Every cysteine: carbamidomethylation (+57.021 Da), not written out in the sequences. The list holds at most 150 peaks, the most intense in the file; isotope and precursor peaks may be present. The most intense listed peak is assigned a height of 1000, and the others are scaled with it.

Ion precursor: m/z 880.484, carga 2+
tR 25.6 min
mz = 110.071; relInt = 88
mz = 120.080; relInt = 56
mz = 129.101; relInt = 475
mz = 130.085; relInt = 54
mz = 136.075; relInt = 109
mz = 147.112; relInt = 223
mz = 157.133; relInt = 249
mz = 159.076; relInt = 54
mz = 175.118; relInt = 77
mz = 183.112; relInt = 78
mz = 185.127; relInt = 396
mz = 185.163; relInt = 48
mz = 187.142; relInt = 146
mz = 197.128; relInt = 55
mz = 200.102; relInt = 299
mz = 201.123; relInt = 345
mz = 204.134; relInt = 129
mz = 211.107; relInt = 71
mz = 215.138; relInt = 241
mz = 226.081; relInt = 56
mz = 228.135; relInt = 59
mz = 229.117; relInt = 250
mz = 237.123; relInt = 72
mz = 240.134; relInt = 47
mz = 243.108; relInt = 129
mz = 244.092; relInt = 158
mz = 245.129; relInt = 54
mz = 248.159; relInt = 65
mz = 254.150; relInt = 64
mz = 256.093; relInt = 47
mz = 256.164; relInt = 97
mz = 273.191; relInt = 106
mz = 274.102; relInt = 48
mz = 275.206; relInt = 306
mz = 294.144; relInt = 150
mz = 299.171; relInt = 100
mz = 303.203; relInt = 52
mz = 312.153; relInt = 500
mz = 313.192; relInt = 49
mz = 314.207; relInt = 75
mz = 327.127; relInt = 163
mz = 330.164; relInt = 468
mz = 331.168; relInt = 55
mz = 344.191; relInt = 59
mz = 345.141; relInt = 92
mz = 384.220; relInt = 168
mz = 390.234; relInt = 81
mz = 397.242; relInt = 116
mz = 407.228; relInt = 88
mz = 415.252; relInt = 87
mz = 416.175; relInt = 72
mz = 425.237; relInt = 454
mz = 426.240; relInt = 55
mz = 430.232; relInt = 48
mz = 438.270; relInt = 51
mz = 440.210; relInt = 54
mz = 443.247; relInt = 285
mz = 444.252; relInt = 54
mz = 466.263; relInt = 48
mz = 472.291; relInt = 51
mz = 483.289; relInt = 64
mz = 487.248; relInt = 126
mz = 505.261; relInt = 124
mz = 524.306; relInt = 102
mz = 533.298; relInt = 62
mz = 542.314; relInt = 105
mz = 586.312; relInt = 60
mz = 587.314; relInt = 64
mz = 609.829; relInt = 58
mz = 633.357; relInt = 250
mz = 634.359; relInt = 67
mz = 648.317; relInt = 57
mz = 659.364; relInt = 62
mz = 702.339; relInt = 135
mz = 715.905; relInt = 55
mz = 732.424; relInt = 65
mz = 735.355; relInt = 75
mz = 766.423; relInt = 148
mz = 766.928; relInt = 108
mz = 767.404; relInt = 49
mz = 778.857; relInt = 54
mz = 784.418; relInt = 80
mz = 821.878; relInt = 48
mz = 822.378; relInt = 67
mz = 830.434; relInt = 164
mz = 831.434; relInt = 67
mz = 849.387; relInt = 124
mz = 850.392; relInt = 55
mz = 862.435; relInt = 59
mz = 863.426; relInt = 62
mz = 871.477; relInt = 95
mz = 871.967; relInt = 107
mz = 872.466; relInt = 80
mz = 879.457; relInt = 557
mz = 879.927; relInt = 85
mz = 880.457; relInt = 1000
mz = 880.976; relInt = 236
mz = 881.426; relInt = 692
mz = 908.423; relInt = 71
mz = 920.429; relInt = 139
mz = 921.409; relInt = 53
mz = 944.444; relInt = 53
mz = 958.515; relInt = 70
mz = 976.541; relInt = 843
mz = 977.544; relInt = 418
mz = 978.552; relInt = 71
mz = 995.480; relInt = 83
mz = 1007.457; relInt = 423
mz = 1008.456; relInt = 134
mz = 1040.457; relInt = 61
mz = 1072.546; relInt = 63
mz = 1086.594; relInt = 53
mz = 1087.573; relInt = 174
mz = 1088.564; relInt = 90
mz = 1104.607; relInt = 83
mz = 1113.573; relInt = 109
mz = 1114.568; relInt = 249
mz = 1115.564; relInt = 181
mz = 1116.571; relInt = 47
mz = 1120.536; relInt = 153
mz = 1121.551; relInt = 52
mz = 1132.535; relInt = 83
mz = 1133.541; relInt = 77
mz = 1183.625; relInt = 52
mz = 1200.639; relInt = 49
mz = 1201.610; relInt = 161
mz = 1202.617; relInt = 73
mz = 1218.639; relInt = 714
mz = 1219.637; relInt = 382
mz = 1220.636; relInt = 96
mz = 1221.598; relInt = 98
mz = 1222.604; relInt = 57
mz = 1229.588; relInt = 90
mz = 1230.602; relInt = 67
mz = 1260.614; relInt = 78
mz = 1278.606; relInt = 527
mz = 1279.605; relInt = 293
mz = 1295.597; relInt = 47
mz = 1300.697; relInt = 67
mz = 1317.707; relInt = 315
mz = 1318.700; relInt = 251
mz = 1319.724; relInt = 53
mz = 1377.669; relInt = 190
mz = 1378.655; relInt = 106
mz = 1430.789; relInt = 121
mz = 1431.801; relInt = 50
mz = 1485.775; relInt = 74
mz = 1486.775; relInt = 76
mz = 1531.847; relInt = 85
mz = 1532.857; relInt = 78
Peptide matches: {"EVTLVNQPFVKDDKK": 0.99}
Mods: none
Calculated monoisotopic mass: 1758.9516 Da
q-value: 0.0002
Observed mass: 1758.953 Da
Residues the ladder does not order: E1-V2, P8-F9
Ion assignments:
ion	m/z
F immonium	120.080
y1-H2O	129.101
y1-NH3	130.085
y1	147.112
int(TL-CO)	187.142
int(TL-H2O)	197.128
a2	201.123
b2-H2O	211.107
int(TL)	215.138
b2	229.117
int(NQ)	243.108
int(PF)	245.129
y2	275.206
b3-H2O	312.153
int(VTL)	314.207
b3	330.164
b3 isotope	331.168
y3	390.234
a4	415.252
b4-H2O	425.237
b4-H2O isotope	426.240
b4	443.247
b4 isotope	444.252
int(PFVK)	472.291
y4-H2O	487.248
y4	505.261
b5-H2O	524.306
b5	542.314
int(PFVKD)	587.314
y10^2	609.829
y5	633.357
y5 isotope	634.359
y11^2	659.364
int(PFVKDD)	702.339
y12^2	715.905
y6	732.424
y13^2	766.423
y13^2 isotope	766.928
b7-NH3	767.404
b7	784.418
precursor-H2O^2	871.477
precursor-NH3^2	871.967
precursor-NH3^2 isotope	872.466
y8-H2O	958.515
y8	976.541
y8 isotope	977.544
y8 2nd isotope	978.552
y9-H2O	1086.594
y9-NH3	1087.573
y9	1104.607
y10-H2O	1200.639
y10-NH3	1201.610
y10-NH3 isotope	1202.617
y10	1218.639
y10 isotope	1219.637
y10 2nd isotope	1220.636
y11-NH3	1300.697
y11	1317.707
y11 isotope	1318.700
y12	1430.789
y12 isotope	1431.801
b13	1485.775
b13 isotope	1486.775
y13	1531.847
y13 isotope	1532.857
Probably mixed in: AIAQVGTISANSDETVGK [z=2] - b2 185.127, y2 204.134, b3 256.164, y3 303.203, b4 384.220, b5 483.289, y6 648.317, y8 849.387, y9 920.429, y10 1007.457, y11 1120.536, y12 1221.598, y13 1278.606

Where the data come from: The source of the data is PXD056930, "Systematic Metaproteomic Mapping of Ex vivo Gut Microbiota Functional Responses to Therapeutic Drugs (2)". Sample conditions: organism: human gut metagenome; material: feces (ex vivo cultured gut microbiota). Enzymatic digestion was performed using trypsin. Precursors were fragmented using HCD; instrument: Orbitrap Exploris 480.